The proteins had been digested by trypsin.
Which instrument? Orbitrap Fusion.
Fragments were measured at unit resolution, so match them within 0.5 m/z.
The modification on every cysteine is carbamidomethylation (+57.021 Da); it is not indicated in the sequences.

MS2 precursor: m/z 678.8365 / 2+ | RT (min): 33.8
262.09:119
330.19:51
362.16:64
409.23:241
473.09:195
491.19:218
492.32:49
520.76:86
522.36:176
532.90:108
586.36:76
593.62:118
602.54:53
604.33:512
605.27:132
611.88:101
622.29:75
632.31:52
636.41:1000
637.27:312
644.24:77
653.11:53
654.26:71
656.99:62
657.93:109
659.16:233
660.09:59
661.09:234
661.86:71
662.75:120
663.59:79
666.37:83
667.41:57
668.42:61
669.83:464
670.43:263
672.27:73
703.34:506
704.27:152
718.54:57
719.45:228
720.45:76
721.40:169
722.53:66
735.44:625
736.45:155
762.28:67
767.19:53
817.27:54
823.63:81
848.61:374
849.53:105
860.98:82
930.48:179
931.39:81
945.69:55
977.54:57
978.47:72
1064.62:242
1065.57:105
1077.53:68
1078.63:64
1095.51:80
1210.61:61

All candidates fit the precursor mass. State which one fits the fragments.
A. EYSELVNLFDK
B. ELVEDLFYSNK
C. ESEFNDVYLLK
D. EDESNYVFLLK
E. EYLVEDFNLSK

A = EYSELVNLFDK.

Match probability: 0.99
Assigned peaks: y5 = 636.41, y6 = 735.44, b5-H2O = 604.33, b6-H2O = 703.34, p-H2O++ = 669.83, y7 = 848.61, y5 iso1 = 637.27, y9 = 1064.62, y3 = 409.23, b4-H2O = 491.19, b8-H2O = 930.48, y4 = 522.36, b6 = 721.40, y6 iso1 = 736.45, b6-H2O iso1 = 704.27, b5-H2O iso1 = 605.27, y2 = 262.09, y9++ = 532.90, y9 iso1 = 1065.57, y7 iso1 = 849.53, b8-H2O iso1 = 931.39, b9 = 1095.51, b5 = 622.29, b9-H2O = 1077.53, b6 iso1 = 722.53, b3-H2O = 362.16, y8 = 977.54, b4-H2O iso1 = 492.32